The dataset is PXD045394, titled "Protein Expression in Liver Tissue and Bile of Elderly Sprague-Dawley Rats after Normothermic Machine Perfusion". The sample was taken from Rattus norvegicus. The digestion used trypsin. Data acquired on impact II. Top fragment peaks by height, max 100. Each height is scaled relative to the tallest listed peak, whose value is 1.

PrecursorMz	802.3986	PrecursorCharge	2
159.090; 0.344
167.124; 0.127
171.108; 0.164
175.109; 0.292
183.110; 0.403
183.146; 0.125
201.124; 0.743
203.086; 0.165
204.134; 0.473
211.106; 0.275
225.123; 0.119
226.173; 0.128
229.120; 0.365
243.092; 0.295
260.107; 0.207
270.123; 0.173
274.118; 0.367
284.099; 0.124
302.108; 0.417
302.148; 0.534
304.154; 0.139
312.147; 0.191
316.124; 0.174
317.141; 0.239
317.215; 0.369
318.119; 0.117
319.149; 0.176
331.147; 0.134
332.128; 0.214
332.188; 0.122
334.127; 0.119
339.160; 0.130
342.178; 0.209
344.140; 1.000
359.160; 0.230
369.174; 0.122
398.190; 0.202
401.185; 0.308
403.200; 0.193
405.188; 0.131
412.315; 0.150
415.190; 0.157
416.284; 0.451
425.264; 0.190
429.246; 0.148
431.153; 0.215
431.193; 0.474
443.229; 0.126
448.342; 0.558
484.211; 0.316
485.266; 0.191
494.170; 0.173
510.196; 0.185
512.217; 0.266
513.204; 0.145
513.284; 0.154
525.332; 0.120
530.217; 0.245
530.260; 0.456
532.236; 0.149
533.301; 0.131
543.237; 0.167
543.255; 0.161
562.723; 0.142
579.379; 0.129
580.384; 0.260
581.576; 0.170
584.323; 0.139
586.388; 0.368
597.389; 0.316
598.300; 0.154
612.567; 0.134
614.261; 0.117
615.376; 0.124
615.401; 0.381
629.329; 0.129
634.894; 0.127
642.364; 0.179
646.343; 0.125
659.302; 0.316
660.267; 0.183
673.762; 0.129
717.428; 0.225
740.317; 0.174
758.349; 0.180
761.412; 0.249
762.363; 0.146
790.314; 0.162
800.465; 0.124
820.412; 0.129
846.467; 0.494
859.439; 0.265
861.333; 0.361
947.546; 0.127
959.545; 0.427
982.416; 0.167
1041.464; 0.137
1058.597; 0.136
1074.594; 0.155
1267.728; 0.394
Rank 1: EVDWEVEMAVVIGK (0.99)
Modified residues: none; Molecular formula: C72H114N16O23S; Monoisotopic mass: 1602.7963 Da; Precursor mass error: -8.5 ppm; Share of listed intensity explained: 30%; Backbone bonds with an ion: 9 of 13; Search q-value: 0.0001; Protein: Oxaloacetate tautomerase Fahd2a, mitochondrial (Fahd2a, B2RYW9); Taxon: Rattus norvegicus; Order not shown by the fragments: E1-V2, E5-V6, A9-V10, G13-K14
Identified fragments:
* 204.134 = y2
* 317.215 = y3
* 416.284 = y4
* 586.388 = y6
* 717.428 = y7
* 846.467 = y8
* 1074.594 = y10
* 229.120 = b2
* 344.140 = b3
* 530.217 = b4
* 758.349 = b6
* 211.106 = b2-18
* 512.217 = b4-18
* 740.317 = b6-18
* 201.124 = a2
* 332.128 = int EMA
* 431.153 = int DWE
* 431.193 = int VEMA
* 159.090 = imm(W)